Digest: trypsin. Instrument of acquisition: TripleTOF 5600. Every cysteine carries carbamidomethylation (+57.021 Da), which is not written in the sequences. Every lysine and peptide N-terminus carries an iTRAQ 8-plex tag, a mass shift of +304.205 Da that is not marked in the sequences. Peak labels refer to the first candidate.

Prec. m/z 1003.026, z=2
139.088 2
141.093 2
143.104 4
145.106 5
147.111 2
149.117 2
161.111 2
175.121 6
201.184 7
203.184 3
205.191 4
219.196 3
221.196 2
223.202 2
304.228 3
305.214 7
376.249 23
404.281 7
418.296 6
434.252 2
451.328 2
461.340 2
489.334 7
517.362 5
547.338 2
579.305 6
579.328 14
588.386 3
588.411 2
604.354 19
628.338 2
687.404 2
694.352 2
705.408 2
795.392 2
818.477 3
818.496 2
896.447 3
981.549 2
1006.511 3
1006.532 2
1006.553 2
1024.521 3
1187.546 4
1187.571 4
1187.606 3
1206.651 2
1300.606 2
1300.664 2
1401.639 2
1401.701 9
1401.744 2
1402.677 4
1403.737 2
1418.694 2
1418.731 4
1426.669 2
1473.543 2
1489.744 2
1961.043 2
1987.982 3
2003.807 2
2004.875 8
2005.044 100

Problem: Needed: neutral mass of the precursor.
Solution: Neutral mass = 2 × (m/z − 1.00728) = 2004.037 Da.

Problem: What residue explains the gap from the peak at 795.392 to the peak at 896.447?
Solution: Spacing 101.055 -> threonine (T), residue mass 101.048.

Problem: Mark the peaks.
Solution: y1 at 175.12; y5 at 579.33; y6 at 694.35; y7 at 795.39; y8 at 896.45; y9 at 1024.52; y10 at 1187.57; y11 at 1300.66; y12 at 1401.70; b1 at 376.25; b2 at 489.33; b3 at 604.35; b4 at 705.41; b5 at 818.50; b6 at 981.55; y9-H2O at 1006.51; b4-H2O at 687.40; a2 at 461.34; p at 2005.04; tag ion at 305.21

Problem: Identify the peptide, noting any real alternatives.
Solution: AIDTIYQTTDFSGIR (high)

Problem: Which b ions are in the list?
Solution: b1, b2, b3, b4, b5 and b6.